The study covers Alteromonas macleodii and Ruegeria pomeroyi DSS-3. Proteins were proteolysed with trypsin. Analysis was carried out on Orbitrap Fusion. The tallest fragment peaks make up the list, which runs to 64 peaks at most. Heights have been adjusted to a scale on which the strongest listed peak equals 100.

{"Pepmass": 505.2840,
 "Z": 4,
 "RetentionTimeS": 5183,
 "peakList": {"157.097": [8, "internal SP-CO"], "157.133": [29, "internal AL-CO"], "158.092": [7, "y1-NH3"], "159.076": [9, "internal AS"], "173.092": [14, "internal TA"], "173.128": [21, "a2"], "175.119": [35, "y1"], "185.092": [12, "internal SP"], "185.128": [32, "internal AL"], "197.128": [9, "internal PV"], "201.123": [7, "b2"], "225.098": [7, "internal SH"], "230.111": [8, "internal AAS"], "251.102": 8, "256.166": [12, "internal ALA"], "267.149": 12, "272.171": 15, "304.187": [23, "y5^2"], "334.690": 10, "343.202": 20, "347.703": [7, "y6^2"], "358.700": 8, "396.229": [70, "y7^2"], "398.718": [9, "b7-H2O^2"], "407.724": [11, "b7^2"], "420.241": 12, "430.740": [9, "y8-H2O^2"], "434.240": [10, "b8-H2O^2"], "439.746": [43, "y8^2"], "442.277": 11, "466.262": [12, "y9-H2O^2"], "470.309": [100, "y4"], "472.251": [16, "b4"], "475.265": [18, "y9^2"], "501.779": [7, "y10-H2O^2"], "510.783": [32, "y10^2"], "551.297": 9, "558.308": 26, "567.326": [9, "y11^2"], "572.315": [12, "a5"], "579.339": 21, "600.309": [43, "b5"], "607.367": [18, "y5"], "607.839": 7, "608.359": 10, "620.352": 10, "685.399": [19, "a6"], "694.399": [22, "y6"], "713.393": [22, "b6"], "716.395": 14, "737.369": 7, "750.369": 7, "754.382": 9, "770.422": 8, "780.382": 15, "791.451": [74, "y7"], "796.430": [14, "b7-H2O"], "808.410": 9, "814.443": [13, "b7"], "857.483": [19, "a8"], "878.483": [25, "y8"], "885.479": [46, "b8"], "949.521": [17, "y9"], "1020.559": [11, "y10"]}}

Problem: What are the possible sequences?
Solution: SIRDQLTALAASPSHPVVR
Confidence: 99%

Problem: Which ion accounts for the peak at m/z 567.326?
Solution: You are looking at y11^2 at m/z 567.326, which corresponds to the last 11 residues (LAASPSHPVVR), charge 2+.